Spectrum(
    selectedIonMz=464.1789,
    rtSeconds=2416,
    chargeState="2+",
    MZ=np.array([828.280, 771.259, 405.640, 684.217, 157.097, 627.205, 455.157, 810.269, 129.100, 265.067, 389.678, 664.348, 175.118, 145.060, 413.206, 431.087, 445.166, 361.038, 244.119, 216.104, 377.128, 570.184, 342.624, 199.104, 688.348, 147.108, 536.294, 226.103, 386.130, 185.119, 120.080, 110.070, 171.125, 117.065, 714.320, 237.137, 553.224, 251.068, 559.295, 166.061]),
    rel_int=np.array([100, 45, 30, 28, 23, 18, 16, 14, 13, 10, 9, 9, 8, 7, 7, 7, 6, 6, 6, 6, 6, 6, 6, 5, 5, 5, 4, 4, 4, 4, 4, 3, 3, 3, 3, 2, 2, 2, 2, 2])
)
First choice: VGSGGDC(+45.99)MR (99%)
Elemental formula: C33H58N12O13S3 | Calculated monoisotopic mass: 926.3408 Da | Error: +2.6 ppm | Share of listed intensity explained: 66% | Bond coverage: 6 of 8 | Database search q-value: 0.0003 | Neutral mass: 926.343 Da
Identified fragments: 117.065 internal-GS-CO; 129.100 a2; 145.060 internal-GS; 157.097 b2; 175.118 y1; 377.128 y7-H2O^2; 386.130 y7^2; 405.640 y8-H2O^2; 455.157 y3; 570.184 y4; 627.205 y5; 771.259 y7; 810.269 y8-H2O; 828.280 y8

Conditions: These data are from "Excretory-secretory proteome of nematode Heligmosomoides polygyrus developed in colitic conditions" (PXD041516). Sample from Heligmosomoides polygyrus bakeri. Sample details: material: excretory-secretory products; time: L4 stage (6 days post infection). enzyme=trypsin. Instrument = LTQ Orbitrap Elite.